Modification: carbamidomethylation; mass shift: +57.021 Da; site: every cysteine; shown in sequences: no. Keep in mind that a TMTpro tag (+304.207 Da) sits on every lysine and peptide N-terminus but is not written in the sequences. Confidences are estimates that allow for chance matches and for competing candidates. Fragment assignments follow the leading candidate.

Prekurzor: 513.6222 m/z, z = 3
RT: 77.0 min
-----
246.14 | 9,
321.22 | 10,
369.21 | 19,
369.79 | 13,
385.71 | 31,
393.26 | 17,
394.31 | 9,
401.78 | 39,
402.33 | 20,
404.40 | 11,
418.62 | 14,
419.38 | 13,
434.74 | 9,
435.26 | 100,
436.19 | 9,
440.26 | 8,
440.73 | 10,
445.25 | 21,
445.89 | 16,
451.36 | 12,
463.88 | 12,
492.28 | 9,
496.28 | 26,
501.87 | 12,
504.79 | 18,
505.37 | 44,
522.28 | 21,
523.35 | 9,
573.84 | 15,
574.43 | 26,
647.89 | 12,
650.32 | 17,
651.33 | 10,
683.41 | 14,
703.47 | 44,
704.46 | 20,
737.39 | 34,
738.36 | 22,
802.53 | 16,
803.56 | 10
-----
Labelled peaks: 246.14 y2 +AR, 393.26 y3 +F, 522.28 y4 +E, 650.32 y5 +Q, 737.39 y6 +S, 369.21 y6^2+, 404.40 b1 +V, 574.43 b3 +IG, 703.47 b4 +E, 802.53 b5 +V, 401.78 b5^2+, 445.25 b6^2+ +S, 573.84 b8^2+ +QE, 523.35 y4 13C, 704.46 b4 13C, 803.56 b5 13C
Peptide candidates:
1. VIGEVSQEFAR, 0.99
Mass error: +1.5 ppm | Matched intensity: 42% | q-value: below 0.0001 | Species: Streptomyces formicae

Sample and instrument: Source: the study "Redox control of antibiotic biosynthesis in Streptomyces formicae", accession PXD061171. Taxonomy: Streptomyces formicae. Sample details: material: whole-cell biomass; medium: SFM agar; time: 5 days growth. Proteolysis was carried out with trypsin. The spectra come from Orbitrap Eclipse, and fragmentation was by CID. Fragments were measured at unit resolution, so match them within 0.5 m/z.